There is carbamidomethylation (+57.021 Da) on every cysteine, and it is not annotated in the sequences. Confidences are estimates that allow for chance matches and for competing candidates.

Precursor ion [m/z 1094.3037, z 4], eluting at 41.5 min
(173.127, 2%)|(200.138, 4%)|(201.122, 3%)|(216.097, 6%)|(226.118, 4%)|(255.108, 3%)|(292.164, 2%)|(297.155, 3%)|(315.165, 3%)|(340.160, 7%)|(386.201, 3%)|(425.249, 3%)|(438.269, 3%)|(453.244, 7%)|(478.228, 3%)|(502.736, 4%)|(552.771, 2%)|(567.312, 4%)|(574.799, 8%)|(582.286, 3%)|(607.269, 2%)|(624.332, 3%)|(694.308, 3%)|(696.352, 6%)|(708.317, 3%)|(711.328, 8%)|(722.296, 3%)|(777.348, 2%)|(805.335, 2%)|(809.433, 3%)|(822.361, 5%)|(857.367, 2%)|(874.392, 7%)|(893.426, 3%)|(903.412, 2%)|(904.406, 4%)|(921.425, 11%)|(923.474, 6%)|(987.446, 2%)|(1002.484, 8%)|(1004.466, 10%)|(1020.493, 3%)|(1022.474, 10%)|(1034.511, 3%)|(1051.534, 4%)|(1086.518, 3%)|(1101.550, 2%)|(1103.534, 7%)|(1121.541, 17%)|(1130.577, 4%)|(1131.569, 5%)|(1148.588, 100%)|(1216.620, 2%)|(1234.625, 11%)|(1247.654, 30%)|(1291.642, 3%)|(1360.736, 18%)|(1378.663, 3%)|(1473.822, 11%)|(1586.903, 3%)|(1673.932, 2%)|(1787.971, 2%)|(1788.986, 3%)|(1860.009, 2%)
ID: AKYDETNVTVLGSQSSAM[+15.9949]LNTFAAANSLLIVPQNIEEYKK
Confidence: 98%
Modified residues: oxidation on M18
Chemical formula: C192H309N49O65S
Theoretical neutral mass: 4373.2101 Da
Precursor error: -5.6 ppm
Explained intensity: 89%
Cleavages seen: 24 of 39
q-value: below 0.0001
Protein match: Molybdopterin molybdenumtransferase (Fjoh_4644, A5FAX6)
Protein positions: 341-380
Species: Flavobacterium johnsoniae
Neutral mass: 4373.186 Da
Order taken from the database: A1-K2, Y3-D4, Q14-A25, Y38-K40
Fragment ions: {"int VT-CO": 173.127, "b2": 200.138, "int VT": 201.122, "int TN": 216.097, "int PQ": 226.118, "int KY": 292.164, "int TNV-H2O": 297.155, "int TNV": 315.165, "int PQN": 340.160, "int LGSQ": 386.201, "y3": 438.269, "int PQNI": 453.244, "b4": 478.228, "b9-H2O++": 502.736, "y4": 567.312, "y9++": 574.799, "int PQNIE": 582.286, "b5": 607.269, "y10++": 624.332, "y5": 696.352, "b6": 708.317, "int PQNIEE": 711.328, "b7-NH3": 805.335, "y6": 809.433, "b7": 822.361, "a8": 893.426, "b8-H2O": 903.412, "b8-NH3": 904.406, "b8": 921.425, "y7": 923.474, "b9-H2O": 1004.466, "b9": 1022.474, "y8-NH3": 1034.511, "y8": 1051.534, "b10-H2O": 1103.534, "b10": 1121.541, "y9-H2O": 1130.577, "y9-NH3": 1131.569, "y9": 1148.588, "b11-H2O": 1216.620, "b11": 1234.625, "y10": 1247.654, "b12": 1291.642, "y11": 1360.736, "b13": 1378.663, "y12": 1473.822, "y13": 1586.903, "y14": 1673.932, "y15": 1787.971, "y15 13C": 1788.986}

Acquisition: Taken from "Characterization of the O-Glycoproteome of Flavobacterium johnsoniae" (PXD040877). The origin of the sample is Flavobacterium johnsoniae UW101. Recorded for this sample: strain: UW101; material: soluble fraction; extract: SDS-PAGE gel bands, trypsin digest. The proteins had been digested by trypsin. The measurements were made on Orbitrap Fusion Lumos.